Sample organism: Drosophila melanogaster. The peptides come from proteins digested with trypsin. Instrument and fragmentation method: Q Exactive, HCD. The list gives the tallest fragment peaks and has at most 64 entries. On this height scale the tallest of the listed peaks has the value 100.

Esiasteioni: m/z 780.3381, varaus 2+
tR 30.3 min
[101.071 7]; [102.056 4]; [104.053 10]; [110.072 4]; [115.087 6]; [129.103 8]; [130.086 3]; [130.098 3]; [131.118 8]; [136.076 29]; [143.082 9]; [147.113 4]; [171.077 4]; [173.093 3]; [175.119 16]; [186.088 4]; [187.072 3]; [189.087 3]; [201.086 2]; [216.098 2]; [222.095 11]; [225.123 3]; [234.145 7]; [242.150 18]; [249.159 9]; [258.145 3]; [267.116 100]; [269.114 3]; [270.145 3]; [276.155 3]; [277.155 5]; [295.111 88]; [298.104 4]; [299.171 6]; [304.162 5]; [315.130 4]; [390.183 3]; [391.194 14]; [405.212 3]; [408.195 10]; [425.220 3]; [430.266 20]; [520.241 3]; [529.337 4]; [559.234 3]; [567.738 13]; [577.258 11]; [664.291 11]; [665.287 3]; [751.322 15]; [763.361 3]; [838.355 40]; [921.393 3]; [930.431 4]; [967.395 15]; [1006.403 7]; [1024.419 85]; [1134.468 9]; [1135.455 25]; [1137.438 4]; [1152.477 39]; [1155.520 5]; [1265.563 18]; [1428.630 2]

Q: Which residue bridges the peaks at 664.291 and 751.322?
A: The residue mass of serine (S) is 87.032, which matches the gap of 87.031.

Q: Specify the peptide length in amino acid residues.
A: 14 amino acid residues.

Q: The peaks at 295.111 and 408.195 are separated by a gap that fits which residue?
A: The observed gap, 113.084, agrees with the residue mass of leucine or isoleucine (L/I), 113.084.

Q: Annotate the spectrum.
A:
175.119	y(1)
304.162	y(2)
391.194	y(3)
520.241	y(4)
577.258	y(5)
664.291	y(6)
751.322	y(7)
838.355	y(8)
967.395	y(9)
1024.419	y(10)
1152.477	y(11)
1265.563	y(12)
1428.630	y(13)
295.111	b(2)
408.195	b(3)
1006.403	y(10)-18
1134.468	y(11)-18
1135.455	y(11)-17
567.738	y(11)-18^2
390.183	b(3)-18
267.116	a(2)
186.088	internal QG
187.072	internal GE
242.150	internal IQ
249.159	internal YI-28
277.155	internal YI
299.171	internal IQG
315.130	internal QGE
405.212	internal YIQ
101.071	imm(Q)
102.056	imm(E)
104.053	imm(M)
136.076	imm(Y)

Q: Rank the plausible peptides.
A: MYIQGESSSGESER
Certainty: 0.99
Runners-up: none found

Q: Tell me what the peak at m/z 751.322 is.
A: The peak at m/z 751.322 belongs to y(7), i.e. the last 7 residues (SSGESER), charge 1+.

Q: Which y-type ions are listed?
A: y1, y2, y3, y4, y5, y6, y7, y8, y9, y10, y11, y12 and y13.